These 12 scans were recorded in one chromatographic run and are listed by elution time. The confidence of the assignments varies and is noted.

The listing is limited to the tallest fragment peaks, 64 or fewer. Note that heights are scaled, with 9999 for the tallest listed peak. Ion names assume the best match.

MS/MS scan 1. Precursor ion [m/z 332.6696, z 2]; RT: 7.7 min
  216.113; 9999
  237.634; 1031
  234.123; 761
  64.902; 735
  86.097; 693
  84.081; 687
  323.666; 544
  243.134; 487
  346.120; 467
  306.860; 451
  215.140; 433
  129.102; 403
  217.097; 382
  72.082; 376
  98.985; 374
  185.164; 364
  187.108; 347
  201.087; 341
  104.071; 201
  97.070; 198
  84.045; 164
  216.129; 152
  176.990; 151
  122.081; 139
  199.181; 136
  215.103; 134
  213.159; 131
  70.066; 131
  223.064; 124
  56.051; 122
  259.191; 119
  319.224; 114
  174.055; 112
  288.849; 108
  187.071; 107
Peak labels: none made
What it could be: not identified

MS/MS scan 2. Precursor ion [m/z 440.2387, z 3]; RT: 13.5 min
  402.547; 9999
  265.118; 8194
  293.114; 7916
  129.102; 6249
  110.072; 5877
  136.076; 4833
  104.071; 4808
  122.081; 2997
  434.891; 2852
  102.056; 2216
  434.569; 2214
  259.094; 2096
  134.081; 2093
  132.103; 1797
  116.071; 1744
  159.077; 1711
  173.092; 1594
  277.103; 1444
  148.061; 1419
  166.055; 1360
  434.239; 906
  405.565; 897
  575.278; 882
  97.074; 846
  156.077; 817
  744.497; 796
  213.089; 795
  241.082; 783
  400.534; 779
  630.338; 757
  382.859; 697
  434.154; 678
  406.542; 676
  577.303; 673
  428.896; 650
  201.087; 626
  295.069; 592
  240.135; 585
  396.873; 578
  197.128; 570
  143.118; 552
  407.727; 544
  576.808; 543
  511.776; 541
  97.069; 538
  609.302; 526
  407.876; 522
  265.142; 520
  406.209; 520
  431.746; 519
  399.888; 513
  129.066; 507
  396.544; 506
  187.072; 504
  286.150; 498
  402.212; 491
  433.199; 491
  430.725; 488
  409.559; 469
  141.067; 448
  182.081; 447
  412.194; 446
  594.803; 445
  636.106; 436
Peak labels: none made
What it could be: unidentified

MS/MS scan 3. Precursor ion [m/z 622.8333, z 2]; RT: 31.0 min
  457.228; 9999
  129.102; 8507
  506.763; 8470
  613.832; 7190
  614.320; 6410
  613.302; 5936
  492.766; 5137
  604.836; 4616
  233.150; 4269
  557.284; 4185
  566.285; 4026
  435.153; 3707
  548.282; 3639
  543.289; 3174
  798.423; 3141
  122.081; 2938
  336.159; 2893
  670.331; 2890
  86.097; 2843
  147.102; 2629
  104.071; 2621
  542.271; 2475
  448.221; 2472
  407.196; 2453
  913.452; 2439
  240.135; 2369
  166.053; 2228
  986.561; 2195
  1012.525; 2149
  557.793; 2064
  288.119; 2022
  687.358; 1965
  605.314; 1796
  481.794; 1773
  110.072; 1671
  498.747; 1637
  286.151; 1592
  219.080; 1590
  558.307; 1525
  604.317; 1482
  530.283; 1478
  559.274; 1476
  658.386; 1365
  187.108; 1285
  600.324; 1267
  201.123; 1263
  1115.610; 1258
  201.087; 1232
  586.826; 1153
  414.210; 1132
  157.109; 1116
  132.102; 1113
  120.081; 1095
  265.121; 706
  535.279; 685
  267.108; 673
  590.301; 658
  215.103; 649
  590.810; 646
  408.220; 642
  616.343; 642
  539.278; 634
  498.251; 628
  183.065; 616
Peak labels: 132.102 = y1 +L, 233.150 = y2 +T, 286.151 = b2 +RE, 414.210 = b3 +Q, 542.271 = b4 +Q, 613.302 = b5 +A, 670.331 = b6 +G, 798.423 = b7 +K, 913.452 = b8 +D, 457.228 = b8^2, 1012.525 = b9 +V, 506.763 = b9^2, 557.284 = b10^2 +T, 558.307 = y5-NH3, 448.221 = b8-H2O^2, 498.251 = b9-NH3^2, 548.282 = b10-H2O^2, 613.832 = p-H2O^2, 614.320 = p-NH3^2, 187.108 = internal DV-CO, 201.123 = internal VT, 215.103 = internal DV, 86.097 = imm L/I
What it could be:
1) REQQAGKDVTL, probability 99%
Formula: C51H89N17O19
Theoretical neutral mass: 1243.6521 Da
Explained intensity: 48%
Residues the ladder does not order: R1-E2

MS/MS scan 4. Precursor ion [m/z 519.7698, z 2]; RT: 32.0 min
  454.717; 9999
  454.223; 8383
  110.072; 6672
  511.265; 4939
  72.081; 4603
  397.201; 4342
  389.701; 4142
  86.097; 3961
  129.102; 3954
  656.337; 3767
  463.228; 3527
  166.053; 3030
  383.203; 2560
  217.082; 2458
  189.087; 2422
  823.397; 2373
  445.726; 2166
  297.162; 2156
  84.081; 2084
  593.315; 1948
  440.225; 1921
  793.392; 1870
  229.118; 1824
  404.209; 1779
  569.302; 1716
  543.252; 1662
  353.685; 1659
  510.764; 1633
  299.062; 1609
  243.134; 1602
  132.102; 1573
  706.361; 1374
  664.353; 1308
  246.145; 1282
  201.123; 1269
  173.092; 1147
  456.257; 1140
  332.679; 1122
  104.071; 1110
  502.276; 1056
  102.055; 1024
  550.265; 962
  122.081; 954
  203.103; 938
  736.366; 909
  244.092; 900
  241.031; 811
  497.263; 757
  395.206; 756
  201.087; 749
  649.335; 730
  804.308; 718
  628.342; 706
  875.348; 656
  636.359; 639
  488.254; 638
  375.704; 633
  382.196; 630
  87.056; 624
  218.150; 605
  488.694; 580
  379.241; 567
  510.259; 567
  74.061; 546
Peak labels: 132.102 = y1 +I, 456.257 = b4, 593.315 = b5 +H, 297.162 = b5^2, 664.353 = b6 +A, 332.679 = b6^2, 389.701 = b7^2 +N, 454.223 = b8^2 +E, 243.134 = y2-H2O, 736.366 = y7-NH3, 636.359 = a6, 510.764 = p-H2O^2, 86.097 = imm L/I, 87.056 = imm N, 102.055 = imm E, 110.072 = imm H
What it could be:
1) REGIHANEI, probability 85%
2) REQELHNL, probability 5%
The fragments do not clearly separate these candidates.
Formula: C43H71N15O15
Theoretical neutral mass: 1037.5254 Da
Explained intensity: 31%
Residues the ladder does not order: R1-I4

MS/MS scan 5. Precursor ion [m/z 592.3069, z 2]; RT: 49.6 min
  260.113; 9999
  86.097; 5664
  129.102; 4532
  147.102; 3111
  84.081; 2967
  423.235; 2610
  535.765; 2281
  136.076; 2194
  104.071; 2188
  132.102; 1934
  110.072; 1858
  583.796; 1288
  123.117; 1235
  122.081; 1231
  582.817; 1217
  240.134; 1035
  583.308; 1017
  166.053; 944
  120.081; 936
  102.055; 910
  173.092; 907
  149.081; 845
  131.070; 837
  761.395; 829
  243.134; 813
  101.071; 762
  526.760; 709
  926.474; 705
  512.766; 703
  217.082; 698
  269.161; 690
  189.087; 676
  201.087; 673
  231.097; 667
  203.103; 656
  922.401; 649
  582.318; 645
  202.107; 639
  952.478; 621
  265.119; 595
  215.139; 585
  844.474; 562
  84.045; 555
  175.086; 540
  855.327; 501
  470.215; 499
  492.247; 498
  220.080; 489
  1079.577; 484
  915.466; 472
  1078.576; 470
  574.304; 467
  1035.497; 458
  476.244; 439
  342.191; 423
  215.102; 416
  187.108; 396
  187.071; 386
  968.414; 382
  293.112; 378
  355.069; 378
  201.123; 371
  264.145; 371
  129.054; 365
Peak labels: 132.102 = y1 +L, 269.161 = y2 +H, 423.235 = y4 +PG, 926.474 = y8, 915.466 = b8, 526.760 = b9^2 +H, 240.134 = b2-H2O, 1035.497 = b9-NH3, 583.308 = p-H2O^2, 583.796 = p-NH3^2, 84.045 = imm E-H2O, 84.081 = imm K-NH3, 86.097 = imm L/I, 101.071 = imm Q, 102.055 = imm E, 110.072 = imm H, 120.081 = imm F
What it could be:
1) KEFEQVPGHL, probability 90%
Formula: C54H82N14O16
Theoretical neutral mass: 1182.6033 Da
Explained intensity: 33%
Residues the ladder does not order: K1-E2, F3-V6, P7-G8

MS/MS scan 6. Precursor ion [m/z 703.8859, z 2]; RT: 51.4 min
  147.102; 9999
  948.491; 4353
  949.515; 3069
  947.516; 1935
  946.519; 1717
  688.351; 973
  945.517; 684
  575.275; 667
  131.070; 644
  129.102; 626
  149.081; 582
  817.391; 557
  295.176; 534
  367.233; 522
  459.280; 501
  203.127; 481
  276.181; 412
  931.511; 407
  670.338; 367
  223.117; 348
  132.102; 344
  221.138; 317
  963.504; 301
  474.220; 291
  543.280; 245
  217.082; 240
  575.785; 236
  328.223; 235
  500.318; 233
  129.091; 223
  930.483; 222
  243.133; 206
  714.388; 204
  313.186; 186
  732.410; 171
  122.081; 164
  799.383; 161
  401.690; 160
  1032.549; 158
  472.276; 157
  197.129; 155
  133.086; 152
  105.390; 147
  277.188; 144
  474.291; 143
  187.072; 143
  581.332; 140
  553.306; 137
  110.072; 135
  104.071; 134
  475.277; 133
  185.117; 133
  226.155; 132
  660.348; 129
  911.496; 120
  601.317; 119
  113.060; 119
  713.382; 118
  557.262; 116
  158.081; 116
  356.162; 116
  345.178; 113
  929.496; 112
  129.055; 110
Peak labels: none made
What it could be: not identified

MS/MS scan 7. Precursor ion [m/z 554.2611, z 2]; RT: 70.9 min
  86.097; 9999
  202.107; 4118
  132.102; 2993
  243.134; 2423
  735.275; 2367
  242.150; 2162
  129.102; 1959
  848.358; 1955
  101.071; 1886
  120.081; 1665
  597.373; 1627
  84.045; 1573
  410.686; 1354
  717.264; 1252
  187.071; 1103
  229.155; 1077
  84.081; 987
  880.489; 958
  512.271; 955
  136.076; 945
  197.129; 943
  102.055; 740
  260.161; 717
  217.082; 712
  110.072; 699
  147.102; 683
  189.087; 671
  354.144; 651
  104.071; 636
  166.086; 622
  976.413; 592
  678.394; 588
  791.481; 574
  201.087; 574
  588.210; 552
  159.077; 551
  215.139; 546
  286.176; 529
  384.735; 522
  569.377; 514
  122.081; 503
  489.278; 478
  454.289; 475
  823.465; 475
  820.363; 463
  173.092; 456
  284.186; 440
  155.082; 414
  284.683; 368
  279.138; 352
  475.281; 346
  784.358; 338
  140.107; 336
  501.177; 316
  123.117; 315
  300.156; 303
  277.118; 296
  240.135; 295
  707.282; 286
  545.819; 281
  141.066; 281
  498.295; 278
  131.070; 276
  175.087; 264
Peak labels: 132.102 = y1 +I, 260.161 = y2 +Q, 217.082 = b2 +SE, 501.177 = b4 +M[Oxidation]H, 588.210 = b5 +S, 735.275 = b6 +F, 848.358 = b7 +I, 976.413 = b8 +Q, 242.150 = y2-H2O, 243.134 = y2-NH3, 717.264 = b6-H2O, 784.358 = b7-CH4SO, 189.087 = a2, 707.282 = a6, 820.363 = a7, 84.045 = imm E-H2O, 86.097 = imm L/I, 101.071 = imm Q, 102.055 = imm E, 110.072 = imm H, 120.081 = imm F
What it could be:
1) SEM[Oxidation]HSFIQI, probability 95%
Formula: C48H74N12O16S
Theoretical neutral mass: 1106.5066 Da
Explained intensity: 53%
Residues the ladder does not order: S1-E2, M3-H4

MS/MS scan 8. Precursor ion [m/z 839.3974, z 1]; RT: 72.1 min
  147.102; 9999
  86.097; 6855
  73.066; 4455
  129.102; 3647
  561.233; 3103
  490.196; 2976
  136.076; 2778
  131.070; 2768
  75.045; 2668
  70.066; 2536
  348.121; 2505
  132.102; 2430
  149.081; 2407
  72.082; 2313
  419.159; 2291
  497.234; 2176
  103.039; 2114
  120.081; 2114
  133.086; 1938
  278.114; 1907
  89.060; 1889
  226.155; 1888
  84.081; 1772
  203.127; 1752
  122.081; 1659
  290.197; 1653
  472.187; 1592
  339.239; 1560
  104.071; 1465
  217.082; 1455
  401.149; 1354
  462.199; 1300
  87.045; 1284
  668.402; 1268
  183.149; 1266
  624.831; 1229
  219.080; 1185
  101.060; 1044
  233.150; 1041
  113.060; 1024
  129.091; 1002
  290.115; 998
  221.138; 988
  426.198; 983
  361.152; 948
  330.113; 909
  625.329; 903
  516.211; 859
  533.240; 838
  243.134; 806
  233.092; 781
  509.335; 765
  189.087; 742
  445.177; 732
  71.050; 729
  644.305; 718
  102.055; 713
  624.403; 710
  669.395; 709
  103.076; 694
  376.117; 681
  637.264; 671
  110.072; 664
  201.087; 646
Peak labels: 132.102 = y1 +L, 201.087 = b2 +AE, 348.121 = b3 +M[Oxidation], 419.159 = b4 +A, 490.196 = b5 +A, 561.233 = b6 +A, 401.149 = b4-H2O, 426.198 = b5-CH4SO, 472.187 = b5-H2O, 497.234 = b6-CH4SO, 644.305 = b7-CH4SO, 462.199 = a5, 533.240 = a6, 290.115 = internal M[Oxidation]AA, 361.152 = internal M[Oxidation]AAA, 86.097 = imm L/I, 102.055 = imm E, 120.081 = imm F
What it could be:
1) AEM[Oxidation]AAAFL, probability 95%
Formula: C37H58N8O12S
Theoretical neutral mass: 838.3895 Da
Explained intensity: 31%
Residues the ladder does not order: A1-E2

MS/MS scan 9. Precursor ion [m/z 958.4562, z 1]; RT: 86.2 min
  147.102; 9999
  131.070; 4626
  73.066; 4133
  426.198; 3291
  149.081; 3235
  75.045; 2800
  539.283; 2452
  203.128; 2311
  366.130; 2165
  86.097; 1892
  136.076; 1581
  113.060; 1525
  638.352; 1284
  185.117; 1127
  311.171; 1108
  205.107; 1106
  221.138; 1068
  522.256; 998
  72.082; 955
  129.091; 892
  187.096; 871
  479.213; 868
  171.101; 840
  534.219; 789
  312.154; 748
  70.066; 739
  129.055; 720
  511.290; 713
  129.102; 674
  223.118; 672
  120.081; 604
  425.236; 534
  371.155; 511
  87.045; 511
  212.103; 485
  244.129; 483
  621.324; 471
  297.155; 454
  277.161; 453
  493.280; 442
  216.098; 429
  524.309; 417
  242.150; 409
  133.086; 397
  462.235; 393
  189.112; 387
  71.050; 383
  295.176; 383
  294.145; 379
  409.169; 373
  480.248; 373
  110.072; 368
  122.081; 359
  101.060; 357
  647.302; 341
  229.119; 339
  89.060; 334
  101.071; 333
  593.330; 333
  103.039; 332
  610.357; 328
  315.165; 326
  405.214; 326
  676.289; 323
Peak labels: 480.248 = y4, 593.330 = y5 +I, 366.130 = b3 +SDY, 479.213 = b4 +I, 462.235 = y4-H2O, 676.289 = b6-H2O, 72.082 = imm V, 86.097 = imm L/I, 101.071 = imm Q, 120.081 = imm F, 136.076 = imm Y
What it could be:
1) SDYIQSVF, probability 65%

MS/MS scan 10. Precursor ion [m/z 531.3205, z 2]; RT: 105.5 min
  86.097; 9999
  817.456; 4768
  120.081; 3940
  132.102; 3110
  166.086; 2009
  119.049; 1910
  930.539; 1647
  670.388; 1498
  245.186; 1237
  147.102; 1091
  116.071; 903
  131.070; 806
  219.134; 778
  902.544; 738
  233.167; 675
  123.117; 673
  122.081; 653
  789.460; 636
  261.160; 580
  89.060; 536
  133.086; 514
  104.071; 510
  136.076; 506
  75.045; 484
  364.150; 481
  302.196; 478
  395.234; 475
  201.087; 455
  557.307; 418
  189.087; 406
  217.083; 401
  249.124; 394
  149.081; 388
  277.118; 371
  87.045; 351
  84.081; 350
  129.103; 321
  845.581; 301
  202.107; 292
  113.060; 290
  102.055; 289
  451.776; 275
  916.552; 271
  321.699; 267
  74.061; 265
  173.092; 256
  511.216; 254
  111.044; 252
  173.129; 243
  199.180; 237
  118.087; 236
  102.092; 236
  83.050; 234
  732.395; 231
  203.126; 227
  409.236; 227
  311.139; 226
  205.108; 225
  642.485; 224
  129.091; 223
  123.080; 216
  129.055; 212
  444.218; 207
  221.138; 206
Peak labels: 132.102 = y1 +L, 245.186 = y2 +L, 217.083 = b2 +SE, 444.218 = b4 +AR, 557.307 = b5 +I, 670.388 = b6 +L, 817.456 = b7 +F, 409.236 = b7^2, 930.539 = b8 +L, 189.087 = a2, 789.460 = a7, 902.544 = a8, 173.092 = internal EA-CO, 201.087 = internal EA, 261.160 = internal LF, 86.097 = imm L/I, 102.055 = imm E, 120.081 = imm F
What it could be:
1) SEARILFLL, probability 90%
Formula: C50H84N12O13
Theoretical neutral mass: 1060.6281 Da
Explained intensity: 59%
Residues the ladder does not order: S1-E2, A3-R4

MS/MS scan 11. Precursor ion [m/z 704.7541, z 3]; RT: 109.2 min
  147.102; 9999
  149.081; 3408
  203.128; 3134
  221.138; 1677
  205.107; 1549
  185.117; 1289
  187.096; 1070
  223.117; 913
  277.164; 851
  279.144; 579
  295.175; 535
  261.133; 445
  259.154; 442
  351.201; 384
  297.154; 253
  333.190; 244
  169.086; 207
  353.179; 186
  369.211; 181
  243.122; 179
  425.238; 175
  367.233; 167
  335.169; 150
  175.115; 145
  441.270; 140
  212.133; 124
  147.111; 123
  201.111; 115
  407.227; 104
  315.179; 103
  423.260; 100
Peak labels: none made
What it could be: no peptide assigned

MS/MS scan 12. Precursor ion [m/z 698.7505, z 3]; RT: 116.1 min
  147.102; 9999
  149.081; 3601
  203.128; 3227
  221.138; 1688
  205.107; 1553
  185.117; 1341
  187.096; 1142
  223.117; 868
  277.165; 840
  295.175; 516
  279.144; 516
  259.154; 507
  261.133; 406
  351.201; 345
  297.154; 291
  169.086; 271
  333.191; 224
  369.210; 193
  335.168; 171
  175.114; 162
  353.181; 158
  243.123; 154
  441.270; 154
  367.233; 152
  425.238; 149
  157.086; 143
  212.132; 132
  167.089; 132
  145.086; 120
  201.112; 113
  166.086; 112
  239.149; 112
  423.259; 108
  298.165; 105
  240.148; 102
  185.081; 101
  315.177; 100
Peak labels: none made
What it could be: no peptide assigned

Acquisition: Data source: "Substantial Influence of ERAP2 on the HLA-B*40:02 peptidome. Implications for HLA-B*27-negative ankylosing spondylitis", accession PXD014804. The sample analysed here came from Homo sapiens. Conditions of this sample: strain: HMy2.C1R transfected with HLA-B*40:02; material: B lymphoblastoid cells; extract: HLA class I-bound peptides (W6/32 immunoaffinity, acid elution). Sample preparation did not include digestion with a protease. Setup: Q Exactive, HCD.